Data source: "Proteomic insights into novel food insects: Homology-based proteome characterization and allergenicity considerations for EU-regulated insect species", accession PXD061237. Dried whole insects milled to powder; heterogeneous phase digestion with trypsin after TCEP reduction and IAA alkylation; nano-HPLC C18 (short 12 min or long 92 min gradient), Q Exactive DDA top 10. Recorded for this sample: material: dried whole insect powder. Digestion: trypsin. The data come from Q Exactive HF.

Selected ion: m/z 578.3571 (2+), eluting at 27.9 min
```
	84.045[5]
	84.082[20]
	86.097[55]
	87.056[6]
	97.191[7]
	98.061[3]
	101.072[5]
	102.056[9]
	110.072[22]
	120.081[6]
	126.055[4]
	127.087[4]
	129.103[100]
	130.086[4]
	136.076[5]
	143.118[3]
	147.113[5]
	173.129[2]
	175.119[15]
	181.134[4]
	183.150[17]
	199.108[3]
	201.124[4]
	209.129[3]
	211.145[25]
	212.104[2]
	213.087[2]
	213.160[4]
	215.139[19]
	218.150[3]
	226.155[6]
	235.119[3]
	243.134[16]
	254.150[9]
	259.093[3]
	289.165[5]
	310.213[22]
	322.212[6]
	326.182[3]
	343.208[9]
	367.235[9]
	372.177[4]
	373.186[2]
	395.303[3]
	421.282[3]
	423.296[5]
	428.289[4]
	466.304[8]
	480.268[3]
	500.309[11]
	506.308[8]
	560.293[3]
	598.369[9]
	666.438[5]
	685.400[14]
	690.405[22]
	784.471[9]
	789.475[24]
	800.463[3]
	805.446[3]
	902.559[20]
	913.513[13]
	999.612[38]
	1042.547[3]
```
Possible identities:
1. (cam)-VPLVLPHPAR [0.85]
Elemental formula: C54H90N16O12 | Precursor error: +6.3 ppm | Intensity explained: 65% | Bonds covered: 8 of 9 | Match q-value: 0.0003 | From protein: Vitellogenin A (VgA, A0A1L5LBJ0) | Residues: 978-987 | Precursor neutral mass: 1154.700 Da | Residues whose order the peaks leave open: P8-A9
Peak identities: 86.097 [L/I immonium], 110.072 [H immonium], 129.103 [a1], 175.119 [y1], 183.150 [int(PL-CO)], 211.145 [int(PL)], 213.160 [int(LV)], 226.155 [a2], 235.119 [int(PH)], 254.150 [b2], 289.165 [y5^2], 310.213 [int(PLV)], 326.182 [y3-NH3], 343.208 [y3], 367.235 [b3], 423.296 [int(PLVL)], 466.304 [b4], 480.268 [y4], 500.309 [y9^2], 560.293 [y5-NH3], 690.405 [y6], 789.475 [y7], 902.559 [y8], 999.612 [y9]